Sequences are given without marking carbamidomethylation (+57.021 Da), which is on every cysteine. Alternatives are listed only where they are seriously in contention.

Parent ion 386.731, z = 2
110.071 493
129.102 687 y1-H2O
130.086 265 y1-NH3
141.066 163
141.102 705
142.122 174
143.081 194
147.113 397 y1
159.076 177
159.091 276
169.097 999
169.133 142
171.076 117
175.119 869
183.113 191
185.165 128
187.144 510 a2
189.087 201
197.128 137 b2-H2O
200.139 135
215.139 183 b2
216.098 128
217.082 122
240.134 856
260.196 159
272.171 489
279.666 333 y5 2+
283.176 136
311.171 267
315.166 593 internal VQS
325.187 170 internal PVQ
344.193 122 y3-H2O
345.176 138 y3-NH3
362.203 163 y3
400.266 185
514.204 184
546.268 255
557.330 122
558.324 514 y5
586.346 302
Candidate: ITPVQSK
Confidence: 0.80
Competing matches: none of these, 0.20
Measured neutral mass: 771.447 Da

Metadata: The sample analysed here came from Bos taurus. Sample conditions: material: rod outer segment membranes. Digestion: trypsin. The measurements used Orbitrap Exploris 480 as the mass spectrometer and HCD for fragmentation.